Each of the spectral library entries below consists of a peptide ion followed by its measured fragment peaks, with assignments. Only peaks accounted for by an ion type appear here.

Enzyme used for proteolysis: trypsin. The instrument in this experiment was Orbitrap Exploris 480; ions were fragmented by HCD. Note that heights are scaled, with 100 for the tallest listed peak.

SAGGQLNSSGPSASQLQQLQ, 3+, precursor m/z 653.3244
129.067 6 y1-H2O
130.051 55 y1-NH3
131.082 18 a2
147.077 100 y1
159.077 17 b2
186.089 3 internal GQ
216.099 16 b3
228.136 3 internal LN
242.151 16 y2-H2O
243.110 9 internal GGQ
257.126 13 internal QQ
260.162 24 y2
273.122 3 b4
329.185 4 internal SQL
356.196 3 internal QLN
370.210 21 y3-H2O
383.169 5 b5-H2O
384.152 4 b5-NH3
388.220 5 y3
401.180 12 b5
457.243 3 internal SQLQ
471.223 3 internal PSASQ
496.255 5 b6-H2O
498.270 7 y4-H2O
514.266 9 b6
516.280 7 y4
611.281 6 b7-NH3
628.310 8 b7
697.331 3 b8-H2O
715.343 4 b8
802.374 5 b9
859.392 6 b10
1025.471 7 b12-H2O
1329.612 3 b15
Probability correct: 0.99

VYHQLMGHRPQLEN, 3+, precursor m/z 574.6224
133.062 100 y1
136.077 66 Y immonium
226.120 9 internal PQ
235.146 46 a2
244.094 26 y2-H2O
266.126 26 internal HQ
301.131 23 internal YH
379.213 8 internal HQL
400.199 34 b3
429.190 12 internal YHQ
528.260 19 b4
561.789 8 b9++
641.346 13 b5
653.331 7 y11-NH3++
653.830 7 y11-NH3++ M+1
674.345 46 b11++
721.860 11 y12-NH3++
730.370 14 y12++
730.878 16 y12++ M+1
756.406 9 y6
795.408 10 b13++
950.482 17 y8
1081.531 9 y9
1177.590 8 y10-NH3
1194.616 12 y10
1322.678 6 y11
Probability correct: 0.99

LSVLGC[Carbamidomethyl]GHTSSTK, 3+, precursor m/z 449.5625
129.103 18 y1-H2O
130.087 15 y1-NH3
133.044 12 C(cam) immonium
143.119 3 internal LG-CO
147.114 25 y1
159.114 72 internal SV-CO
171.114 6 internal LG
173.130 47 a2
183.114 8 b2-H2O
185.166 40 internal VL-CO
187.109 40 internal SV
190.065 4 internal GC[Carbamidomethyl]-CO
195.089 3 internal GH
201.125 35 b2
213.161 12 internal VL
218.061 4 internal GC[Carbamidomethyl]
248.162 9 y2
282.183 18 b3-H2O
300.194 7 b3
330.671 4 y6++
331.146 4 internal LGC[Carbamidomethyl]
335.194 6 y3
359.182 6 y7++
412.143 7 internal GC[Carbamidomethyl]GH
422.229 14 y4
430.194 4 y8-H2O++
439.197 24 y8++
458.704 10 y9-H2O++
467.709 71 y9++
515.246 12 y10-H2O++
523.276 27 y5
524.250 68 y10++
573.787 7 y11++
617.304 7 y12++
660.335 13 y6
699.346 5 y7-H2O
717.358 42 y7
877.389 23 y8
916.400 12 y9-H2O
934.411 100 y9
1029.485 7 y10-H2O
1047.495 39 y10
Probability correct: 0.99